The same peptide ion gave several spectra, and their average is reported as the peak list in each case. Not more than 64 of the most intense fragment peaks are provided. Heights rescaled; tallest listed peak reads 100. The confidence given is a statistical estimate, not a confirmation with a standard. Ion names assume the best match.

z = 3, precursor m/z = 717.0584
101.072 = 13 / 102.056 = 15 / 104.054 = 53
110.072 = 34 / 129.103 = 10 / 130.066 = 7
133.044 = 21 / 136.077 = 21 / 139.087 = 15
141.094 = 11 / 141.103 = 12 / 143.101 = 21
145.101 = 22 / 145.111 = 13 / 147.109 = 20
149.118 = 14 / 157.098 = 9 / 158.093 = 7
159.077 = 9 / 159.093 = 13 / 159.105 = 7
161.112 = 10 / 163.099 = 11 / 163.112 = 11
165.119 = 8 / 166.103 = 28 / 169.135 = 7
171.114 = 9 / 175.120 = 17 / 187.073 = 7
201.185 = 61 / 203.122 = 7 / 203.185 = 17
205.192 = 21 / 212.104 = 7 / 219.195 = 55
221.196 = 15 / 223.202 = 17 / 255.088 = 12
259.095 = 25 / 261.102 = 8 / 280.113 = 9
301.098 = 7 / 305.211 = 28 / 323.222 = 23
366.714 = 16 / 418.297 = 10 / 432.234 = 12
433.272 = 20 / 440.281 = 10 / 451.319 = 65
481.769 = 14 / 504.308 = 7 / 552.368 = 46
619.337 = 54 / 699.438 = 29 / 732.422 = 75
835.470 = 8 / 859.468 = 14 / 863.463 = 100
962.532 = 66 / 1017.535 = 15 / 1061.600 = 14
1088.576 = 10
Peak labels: 101.072 is imm(Q); 104.054 is imm(M); 133.044 is imm(C(cam)); 159.077 is int GT; 171.114 is int VA; 187.073 is int AD; 305.211 is cleaved tag; 433.272 is b1; 451.319 is y1; 504.308 is b2; 552.368 is y2; 619.337 is b3; 699.438 is y3; 732.422 is b4; 835.470 is a5; 859.468 is y4; 863.463 is b5; 962.532 is b6; 1017.535 is y6; 1061.600 is b7; 1088.576 is y7
Leading candidate: [+304.2054]-QADLMVVAGTC[+57.0215]FTK[+304.2054] (secure, 99%)
Modifications: an iTRAQ 8-plex tag on the N-terminus, carbamidomethylation on C11 and an iTRAQ 8-plex tag on K14; Formula: C80[13C]14H157N23[15N]2O27S2; Theoretical neutral mass: 2148.1533 Da; Intensity explained: 49%; Source protein: NADH-quinone oxidoreductase subunit B (nuoB, P0AFC7); Organism: Escherichia coli

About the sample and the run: Material from Escherichia coli was analysed. Ion dissociation was performed by HCD.